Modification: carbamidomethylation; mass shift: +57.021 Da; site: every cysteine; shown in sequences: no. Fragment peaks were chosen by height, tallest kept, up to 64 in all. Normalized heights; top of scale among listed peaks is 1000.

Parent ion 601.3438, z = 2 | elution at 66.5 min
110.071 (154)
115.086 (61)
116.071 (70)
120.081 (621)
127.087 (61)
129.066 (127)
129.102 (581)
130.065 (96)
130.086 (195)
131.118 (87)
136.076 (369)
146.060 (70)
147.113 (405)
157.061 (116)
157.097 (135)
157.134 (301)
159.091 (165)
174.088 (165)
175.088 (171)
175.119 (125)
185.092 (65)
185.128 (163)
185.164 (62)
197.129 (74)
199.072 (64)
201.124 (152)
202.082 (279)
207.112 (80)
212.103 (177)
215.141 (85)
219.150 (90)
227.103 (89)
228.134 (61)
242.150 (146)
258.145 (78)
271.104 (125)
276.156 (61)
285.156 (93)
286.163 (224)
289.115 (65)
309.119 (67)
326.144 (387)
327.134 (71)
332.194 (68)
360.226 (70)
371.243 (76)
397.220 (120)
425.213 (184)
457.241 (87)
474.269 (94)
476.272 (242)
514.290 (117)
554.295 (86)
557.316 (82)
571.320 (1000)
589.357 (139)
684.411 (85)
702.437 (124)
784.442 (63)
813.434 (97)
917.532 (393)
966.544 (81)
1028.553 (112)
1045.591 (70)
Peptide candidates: {"[+43.0058]-LQSQLLSLEK": "45%", "[+43.0058]-LQSQLLSIEK": "45%"}
I/L variants: identical fragment masses.
Marked peaks (top candidate): y1 at 147.113, y2 at 276.156, y4 at 476.272, y5 at 589.357, y6 at 702.437, y8 at 917.532, y9 at 1045.591, b1 at 157.097, b2 at 285.156, y1-17 at 130.086, y2-18 at 258.145, y9-18^2+ at 514.290, a1 at 129.102, QSQL internal at 457.241

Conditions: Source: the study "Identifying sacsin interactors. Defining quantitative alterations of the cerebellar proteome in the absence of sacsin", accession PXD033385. The study covers Homo sapiens and Mus musculus. Sample details: strain: C57BL/6; material: cerebellum; genotype: wild type; extract: whole tissue lysate (8 M urea); method: Orbitrap Exploris 480. The peptides come from proteins digested with trypsin. Fragmentation was carried out by HCD.